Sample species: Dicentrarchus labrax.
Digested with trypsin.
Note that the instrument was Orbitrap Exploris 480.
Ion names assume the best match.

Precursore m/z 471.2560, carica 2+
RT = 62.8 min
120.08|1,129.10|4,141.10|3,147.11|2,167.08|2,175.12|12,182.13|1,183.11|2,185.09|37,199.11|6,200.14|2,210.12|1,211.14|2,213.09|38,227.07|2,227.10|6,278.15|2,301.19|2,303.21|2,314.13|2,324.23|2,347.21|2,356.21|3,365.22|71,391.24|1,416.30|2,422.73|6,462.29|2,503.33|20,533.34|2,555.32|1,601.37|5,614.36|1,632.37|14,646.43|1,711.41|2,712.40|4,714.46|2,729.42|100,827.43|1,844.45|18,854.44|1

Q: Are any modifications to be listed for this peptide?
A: No modification to report.

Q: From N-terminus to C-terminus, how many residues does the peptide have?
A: Number of residues: 8.

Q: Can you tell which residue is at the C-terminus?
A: R, arginine.

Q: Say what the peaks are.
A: 175.12 y1; 303.21 y2; 416.30 y3; 503.33 y4; 632.37 y5; 729.42 y6; 365.22 y6^2+; 844.45 y7; 422.73 y7^2+; 213.09 b2; 614.36 y5-H2O; 711.41 y6-H2O; 712.40 y6-NH3; 356.21 y6-H2O^2+; 827.43 y7-NH3; 185.09 a2; 199.11 int. PE-CO; 227.10 int. PE; 314.13 int. PES; 555.32 int. PESLK

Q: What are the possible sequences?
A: PDPESLKR
How sure: 99%

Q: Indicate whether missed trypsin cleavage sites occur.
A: The count is 1, after K7.

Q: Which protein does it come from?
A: Alpha-2-macroglobulin (A0A8P4K7D0), residues 1365 to 1372 (not unique: other genes encoding it, 10).